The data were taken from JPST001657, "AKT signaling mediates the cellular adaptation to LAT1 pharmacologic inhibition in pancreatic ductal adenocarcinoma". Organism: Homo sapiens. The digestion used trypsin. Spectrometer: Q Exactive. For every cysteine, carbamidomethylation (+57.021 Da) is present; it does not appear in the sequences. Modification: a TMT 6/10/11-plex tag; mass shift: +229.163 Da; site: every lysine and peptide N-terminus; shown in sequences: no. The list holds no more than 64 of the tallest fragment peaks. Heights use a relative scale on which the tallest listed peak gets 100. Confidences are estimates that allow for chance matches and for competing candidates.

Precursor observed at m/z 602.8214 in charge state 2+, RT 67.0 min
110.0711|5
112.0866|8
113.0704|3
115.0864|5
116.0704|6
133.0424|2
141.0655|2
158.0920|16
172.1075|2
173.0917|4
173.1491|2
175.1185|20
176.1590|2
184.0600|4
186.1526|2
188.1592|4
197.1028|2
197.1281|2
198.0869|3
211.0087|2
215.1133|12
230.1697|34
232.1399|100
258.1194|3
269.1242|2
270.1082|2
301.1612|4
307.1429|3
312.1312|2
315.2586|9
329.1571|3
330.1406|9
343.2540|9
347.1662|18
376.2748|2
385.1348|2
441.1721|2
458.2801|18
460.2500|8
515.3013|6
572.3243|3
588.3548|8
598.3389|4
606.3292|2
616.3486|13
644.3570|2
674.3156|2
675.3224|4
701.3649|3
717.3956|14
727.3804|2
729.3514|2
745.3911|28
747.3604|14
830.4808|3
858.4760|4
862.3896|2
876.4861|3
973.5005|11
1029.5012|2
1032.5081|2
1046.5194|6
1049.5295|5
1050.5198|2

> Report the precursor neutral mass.
Multiplying (m/z − 1.00728) by 2 gives a neutral mass of 1203.628 Da.

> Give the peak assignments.
232.1399 = y2, 230.1697 = tag ion, 745.3911 = b5, 175.1185 = y1, 347.1662 = y3, 458.2801 = b2, 158.0920 = y1-NH3, 717.3956 = a5, 747.3604 = y7, 616.3486 = b4, 215.1133 = y2-NH3, 973.5005 = b7, 315.2586 = a1, 343.2540 = b1, 330.1406 = y3-NH3, 112.0866 = immonium R-NH3, 460.2500 = y4, 588.3548 = a4, 515.3013 = b3, 598.3389 = b4-H2O, 858.4760 = b6, 329.1571 = y3-H2O, 830.4808 = a6, 727.3804 = b5-H2O, 729.3514 = y7-H2O, 862.3896 = y8

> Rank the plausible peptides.
LDGTEIN[+0.9840]GR (confident, 99%)

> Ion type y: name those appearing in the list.
y1, y2, y3, y4, y7 and y8.